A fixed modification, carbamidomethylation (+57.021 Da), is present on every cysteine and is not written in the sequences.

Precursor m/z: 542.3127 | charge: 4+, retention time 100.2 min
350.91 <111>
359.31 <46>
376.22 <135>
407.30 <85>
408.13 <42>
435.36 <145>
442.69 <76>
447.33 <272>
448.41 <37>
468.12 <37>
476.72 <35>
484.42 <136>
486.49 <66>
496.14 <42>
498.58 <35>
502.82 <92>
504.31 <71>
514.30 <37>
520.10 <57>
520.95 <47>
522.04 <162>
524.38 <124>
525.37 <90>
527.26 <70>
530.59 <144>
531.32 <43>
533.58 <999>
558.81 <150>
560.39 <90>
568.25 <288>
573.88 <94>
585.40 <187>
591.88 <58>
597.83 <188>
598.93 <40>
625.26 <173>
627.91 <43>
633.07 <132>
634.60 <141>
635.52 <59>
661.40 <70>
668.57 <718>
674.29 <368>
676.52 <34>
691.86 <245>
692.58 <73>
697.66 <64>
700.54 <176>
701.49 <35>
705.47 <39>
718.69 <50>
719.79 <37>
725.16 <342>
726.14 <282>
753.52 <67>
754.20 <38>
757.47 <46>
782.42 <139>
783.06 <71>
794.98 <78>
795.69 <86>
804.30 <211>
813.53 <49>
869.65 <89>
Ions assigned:
ion	m/z
y4	376.22
y5 +A	447.33
y6 +L	560.39
y7 +T	661.40
b5	585.40
b12++	633.07
b13++ +A	668.57
b14++ +I	725.16
b15++ +G	753.52
b15+++	502.82
b16++ +T	804.30
b21+++	674.29
y9-H2O	813.53
y5 iso1	448.41
Putative IDs: {"KFPLVLGGDHSIAIGTLAGTAK": "99%"}
Theoretical neutral mass: 2165.2208 Da | Intensity explained: 33% | Backbone bonds with an ion: 9 of 21 | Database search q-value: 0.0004 | Protein match: Arginase (rocF, P39138) | Protein positions: 88-109 | Observed mass: 2165.222 Da | Order taken from the database: K1-V5, L6-I12, G19-A21

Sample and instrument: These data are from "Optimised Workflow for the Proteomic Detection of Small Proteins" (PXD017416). The sample comes from Bacillus subtilis subsp. subtilis str. 168. Sample conditions: strain: 168 trp+; material: cells; extract: trypsin digest; method: LTQ Orbitrap Elite, CID. Protease for the digest: trypsin. Ion dissociation was performed by CID. Fragment masses are of low resolution, good to about 0.5 m/z.